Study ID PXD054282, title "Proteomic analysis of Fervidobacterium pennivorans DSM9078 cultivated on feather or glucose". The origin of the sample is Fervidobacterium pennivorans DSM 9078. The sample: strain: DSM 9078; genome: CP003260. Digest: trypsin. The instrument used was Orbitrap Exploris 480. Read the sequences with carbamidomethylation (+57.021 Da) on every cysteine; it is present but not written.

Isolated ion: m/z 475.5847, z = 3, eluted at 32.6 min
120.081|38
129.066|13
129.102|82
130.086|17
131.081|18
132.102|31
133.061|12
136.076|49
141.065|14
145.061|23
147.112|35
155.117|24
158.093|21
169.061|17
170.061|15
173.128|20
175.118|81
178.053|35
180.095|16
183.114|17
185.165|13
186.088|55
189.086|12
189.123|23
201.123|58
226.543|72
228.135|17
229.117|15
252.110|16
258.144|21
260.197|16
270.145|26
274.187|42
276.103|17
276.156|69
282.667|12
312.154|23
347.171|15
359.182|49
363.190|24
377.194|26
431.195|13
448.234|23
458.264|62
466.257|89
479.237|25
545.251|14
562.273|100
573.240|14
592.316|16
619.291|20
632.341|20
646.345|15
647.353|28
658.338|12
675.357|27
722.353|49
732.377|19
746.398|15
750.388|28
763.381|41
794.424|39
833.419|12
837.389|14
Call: INHNLSALNAW(+15.99)R
Conf.: 90%
Also possible: none found
Calculated monoisotopic mass: 1423.7320 Da
Mass error: +0.2 ppm
Share of listed intensity explained: 26%
Bond coverage: 9 of 11
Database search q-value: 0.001
Source protein: Flagellin (Ferpe_1852, H9UEF9)
Species: Fervidobacterium pennivorans
Order not fixed by the main ion series: I1-N2, H3-N4
Peak assignments: 158.093 y1-NH3; 175.118 y1; 228.135 b2; 359.182 y2-H2O; 377.194 y2; 448.234 y3; 479.237 b4; 545.251 y4-NH3; 562.273 y4; 592.316 b5; 658.338 y5-NH3; 675.357 y5; 732.377 b7-H2O; 746.398 y6; 750.388 b7; 833.419 y7